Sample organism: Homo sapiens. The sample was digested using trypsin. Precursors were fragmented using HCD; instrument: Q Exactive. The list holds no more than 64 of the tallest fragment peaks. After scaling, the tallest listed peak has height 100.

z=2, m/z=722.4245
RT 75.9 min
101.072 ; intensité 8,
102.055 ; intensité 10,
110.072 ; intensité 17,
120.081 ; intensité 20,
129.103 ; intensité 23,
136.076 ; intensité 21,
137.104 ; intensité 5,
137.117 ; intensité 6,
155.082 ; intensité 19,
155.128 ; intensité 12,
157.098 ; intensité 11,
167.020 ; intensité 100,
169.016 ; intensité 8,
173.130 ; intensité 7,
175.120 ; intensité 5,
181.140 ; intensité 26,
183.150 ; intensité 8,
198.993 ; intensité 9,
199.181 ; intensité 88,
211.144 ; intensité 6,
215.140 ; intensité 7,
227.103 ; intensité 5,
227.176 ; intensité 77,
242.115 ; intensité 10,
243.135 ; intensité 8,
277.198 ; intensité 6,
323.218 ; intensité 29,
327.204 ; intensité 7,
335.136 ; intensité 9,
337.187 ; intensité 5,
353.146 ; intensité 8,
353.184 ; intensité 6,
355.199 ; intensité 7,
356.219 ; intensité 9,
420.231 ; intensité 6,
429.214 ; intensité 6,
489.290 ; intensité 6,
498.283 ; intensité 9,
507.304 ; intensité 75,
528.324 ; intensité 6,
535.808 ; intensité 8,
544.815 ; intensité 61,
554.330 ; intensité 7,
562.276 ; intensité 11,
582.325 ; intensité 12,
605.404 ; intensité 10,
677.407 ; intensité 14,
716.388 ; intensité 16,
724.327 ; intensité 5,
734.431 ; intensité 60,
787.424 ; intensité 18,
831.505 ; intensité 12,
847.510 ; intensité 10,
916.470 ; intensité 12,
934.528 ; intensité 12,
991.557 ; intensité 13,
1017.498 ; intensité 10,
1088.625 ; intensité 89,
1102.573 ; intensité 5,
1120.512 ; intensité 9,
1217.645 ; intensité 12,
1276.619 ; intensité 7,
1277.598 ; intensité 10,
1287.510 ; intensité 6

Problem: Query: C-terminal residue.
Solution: Lysine (K).

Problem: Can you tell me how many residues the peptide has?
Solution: A total of 15 residues.

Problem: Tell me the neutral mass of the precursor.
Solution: That works out to 1442.834 Da: (m/z − 1.00728) × 2.

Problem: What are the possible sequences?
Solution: LLEPGSLGGIPSPAK[Label:13C(6)15N(2)]
Probability correct: 0.99

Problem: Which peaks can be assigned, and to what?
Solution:
imm(E) 102.06
y1-H2O 137.12
internal-PG 155.08
y1 155.13
internal-IP-CO 183.15
a2 199.18
internal-IP 211.14
internal-LE-CO 215.14
internal-EP 227.10
b2 227.18
internal-PGS 242.12
internal-LE 243.14
y3 323.22
internal-PSPA 353.18
internal-PGSL 355.20
b3 356.22
y5-H2O 489.29
y5 507.30
y12-H2O(2+) 535.81
y12(2+) 544.82
y7 677.41
y8 734.43
y9 847.51
y11 991.56
y12 1088.63
y13 1217.65

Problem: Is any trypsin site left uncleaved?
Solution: No, none.

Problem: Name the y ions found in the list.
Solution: y1, y3, y5, y7, y8, y9, y11, y12 and y13.

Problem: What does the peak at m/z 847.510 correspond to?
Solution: m/z 847.510, ion y9, the last 9 residues (LGGIPSPAK), charge 1+.

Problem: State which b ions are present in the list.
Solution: b2 and b3.